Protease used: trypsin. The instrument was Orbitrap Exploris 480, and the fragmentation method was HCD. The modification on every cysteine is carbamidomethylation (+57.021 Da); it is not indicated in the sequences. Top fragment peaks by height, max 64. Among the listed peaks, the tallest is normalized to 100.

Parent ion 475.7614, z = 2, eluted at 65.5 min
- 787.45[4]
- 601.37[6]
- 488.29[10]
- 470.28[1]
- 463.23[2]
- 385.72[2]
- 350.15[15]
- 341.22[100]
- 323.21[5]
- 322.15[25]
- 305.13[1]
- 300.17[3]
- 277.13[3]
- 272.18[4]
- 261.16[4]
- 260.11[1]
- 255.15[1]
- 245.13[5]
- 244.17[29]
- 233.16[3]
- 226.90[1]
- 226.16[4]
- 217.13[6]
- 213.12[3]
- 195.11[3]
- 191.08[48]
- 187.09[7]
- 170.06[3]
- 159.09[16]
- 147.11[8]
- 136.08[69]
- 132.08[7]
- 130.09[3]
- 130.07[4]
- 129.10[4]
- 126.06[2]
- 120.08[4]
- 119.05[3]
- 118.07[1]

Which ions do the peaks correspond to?
147.11 = y1, 244.17 = y2, 341.22 = y3, 488.29 = y4, 601.37 = y5, 787.45 = y6, 350.15 = b2, 463.23 = b3, 129.10 = y1-H2O, 130.09 = y1-NH3, 226.16 = y2-H2O, 323.21 = y3-H2O, 470.28 = y4-H2O, 385.72 = y6-NH3++, 322.15 = a2, 195.11 = int(PP), 217.13 = int(FP-CO), 233.16 = int(LF-CO), 245.13 = int(FP), 261.16 = int(LF), 272.18 = int(WL-CO), 300.17 = int(WL), 120.08 = imm(F), 136.08 = imm(Y), 159.09 = imm(W)

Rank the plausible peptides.
YWLFPPK - 0.99

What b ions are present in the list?
b2 and b3.

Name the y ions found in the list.
y1, y2, y3, y4, y5 and y6.